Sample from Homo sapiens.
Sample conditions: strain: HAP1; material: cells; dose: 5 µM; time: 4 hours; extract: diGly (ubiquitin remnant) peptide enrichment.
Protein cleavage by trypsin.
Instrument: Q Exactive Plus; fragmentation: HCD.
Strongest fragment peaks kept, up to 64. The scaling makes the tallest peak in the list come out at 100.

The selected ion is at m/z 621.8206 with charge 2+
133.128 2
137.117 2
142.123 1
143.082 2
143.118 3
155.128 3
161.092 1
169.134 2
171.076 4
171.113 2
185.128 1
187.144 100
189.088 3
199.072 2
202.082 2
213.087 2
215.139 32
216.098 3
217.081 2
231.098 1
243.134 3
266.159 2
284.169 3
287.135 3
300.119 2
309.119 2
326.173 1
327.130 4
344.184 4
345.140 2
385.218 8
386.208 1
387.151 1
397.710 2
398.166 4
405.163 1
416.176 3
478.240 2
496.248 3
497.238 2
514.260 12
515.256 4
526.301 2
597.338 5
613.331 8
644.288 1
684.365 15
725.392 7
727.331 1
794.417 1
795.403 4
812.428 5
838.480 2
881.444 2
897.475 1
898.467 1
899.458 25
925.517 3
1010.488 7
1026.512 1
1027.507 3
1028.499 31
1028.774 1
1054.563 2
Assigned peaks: 155.128 -> y1; 284.169 -> y2; 385.218 -> y3; 514.260 -> y4; 613.331 -> y5; 684.365 -> y6; 812.428 -> y7; 899.458 -> y8; 1028.499 -> y9; 215.139 -> b2; 344.184 -> b3; 137.117 -> y1-H2O; 266.159 -> y2-H2O; 496.248 -> y4-H2O; 497.238 -> y4-NH3; 794.417 -> y7-H2O; 795.403 -> y7-NH3; 397.710 -> y7-H2O²⁺; 881.444 -> y8-H2O; 1010.488 -> y9-H2O; 326.173 -> b3-H2O; 187.144 -> a2; 143.118 -> AV-CO internal; 171.113 -> AV internal; 189.088 -> ES-CO internal; 199.072 -> ES-H2O internal; 213.087 -> ET-H2O internal; 216.098 -> SQ internal; 217.081 -> ES internal; 231.098 -> ET internal; 243.134 -> LE internal; 287.135 -> SQA internal; 327.130 -> ESQ-H2O internal; 345.140 -> ESQ internal; 416.176 -> ESQA internal
Proposed sequence: TLESQAVETEK[Label:13C(6)15N(2)] (confidence 99%)
Modified residues: a heavy SILAC label on K11; Formula: C45[13C]6H87N11[15N]2O22; Theoretical neutral mass: 1241.6231 Da; Precursor mass error: +2.9 ppm; Explained intensity: 83%; Backbone bonds with an ion: 9 of 10; Protein match: Notchless protein homolog 1 (NLE1, Q9NVX2); Order taken from the database: T1-L2